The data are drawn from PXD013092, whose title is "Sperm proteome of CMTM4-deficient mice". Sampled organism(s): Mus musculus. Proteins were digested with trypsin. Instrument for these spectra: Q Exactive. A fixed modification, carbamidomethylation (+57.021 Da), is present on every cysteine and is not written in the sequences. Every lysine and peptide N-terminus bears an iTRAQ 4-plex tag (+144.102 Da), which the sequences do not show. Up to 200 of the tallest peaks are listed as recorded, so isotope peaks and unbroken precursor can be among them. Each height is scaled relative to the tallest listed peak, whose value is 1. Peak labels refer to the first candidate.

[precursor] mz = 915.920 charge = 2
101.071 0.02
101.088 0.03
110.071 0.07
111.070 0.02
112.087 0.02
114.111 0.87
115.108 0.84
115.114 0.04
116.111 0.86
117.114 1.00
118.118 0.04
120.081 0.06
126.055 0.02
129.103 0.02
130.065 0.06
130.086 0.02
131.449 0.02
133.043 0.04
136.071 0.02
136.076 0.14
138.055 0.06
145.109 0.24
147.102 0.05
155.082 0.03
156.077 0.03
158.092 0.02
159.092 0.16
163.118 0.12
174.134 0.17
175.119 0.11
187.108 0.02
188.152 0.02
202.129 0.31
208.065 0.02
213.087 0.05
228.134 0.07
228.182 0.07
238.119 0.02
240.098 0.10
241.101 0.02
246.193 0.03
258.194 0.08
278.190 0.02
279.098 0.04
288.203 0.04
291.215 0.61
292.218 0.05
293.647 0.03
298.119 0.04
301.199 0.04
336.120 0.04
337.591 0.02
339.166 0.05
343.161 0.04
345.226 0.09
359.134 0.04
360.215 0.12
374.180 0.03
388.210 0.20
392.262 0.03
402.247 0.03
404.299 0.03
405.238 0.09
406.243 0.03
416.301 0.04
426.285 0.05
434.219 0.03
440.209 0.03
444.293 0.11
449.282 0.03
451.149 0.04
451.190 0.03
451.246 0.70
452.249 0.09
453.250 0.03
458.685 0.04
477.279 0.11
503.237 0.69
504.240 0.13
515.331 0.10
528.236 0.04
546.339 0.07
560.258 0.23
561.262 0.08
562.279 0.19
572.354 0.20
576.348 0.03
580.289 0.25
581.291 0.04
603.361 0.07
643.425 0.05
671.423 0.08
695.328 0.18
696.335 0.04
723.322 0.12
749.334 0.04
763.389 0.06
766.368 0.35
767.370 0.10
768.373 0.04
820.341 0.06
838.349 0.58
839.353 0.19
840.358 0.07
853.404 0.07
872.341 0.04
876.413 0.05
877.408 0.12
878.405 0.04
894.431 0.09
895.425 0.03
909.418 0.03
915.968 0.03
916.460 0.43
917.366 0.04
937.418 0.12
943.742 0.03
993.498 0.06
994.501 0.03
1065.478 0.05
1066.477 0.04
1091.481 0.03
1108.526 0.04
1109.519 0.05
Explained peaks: 291.215 y1, 451.246 y2, 580.289 y3, 766.368 y4, 894.431 y5, 993.498 y6, 1108.526 y7, 202.129 b1, 388.210 b2, 503.237 b3, 560.258 b4, 723.322 b5, 838.349 b6, 937.418 b7, 1065.478 b8, 434.219 y2-NH3, 562.279 y3-H2O, 749.334 y4-NH3, 876.413 y5-H2O, 877.408 y5-NH3, 820.341 b6-H2O, 174.134 a1, 360.215 a2, 695.328 a5, 909.418 a7, 228.134 int VQ, 279.098 int YD, 336.120 int DGY, 343.161 int DVQ, 359.134 int WDG, 451.149 int DGYD, 101.071 imm Q, 133.043 imm C(cam), 136.076 imm Y, 159.092 imm W, 145.109 intact tag, 114.111 reporter ion, 115.108 reporter ion, 115.114 reporter ion, 116.111 reporter ion, 117.114 reporter ion, 118.118 reporter ion 13C, 292.218 y1 13C, 452.249 y2 13C, 453.250 y2 13C2, 504.240 b3 13C, 561.262 b4 13C, 581.291 y3 13C, 696.335 a5 13C, 767.370 y4 13C, 768.373 y4 13C2, 839.353 b6 13C, 840.358 b6 13C2, 878.405 y5-NH3 13C, 994.501 y6 13C, 1066.477 b8 13C
What it could be:
- GWDGYDVQWECK (0.99)
Mods: only the fixed ones
Molecular formula: C77[13C]6H115N19[15N]2O24S
Calculated monoisotopic mass: 1829.8287 Da
Cleavages seen: 11 of 11
Order taken from the database: none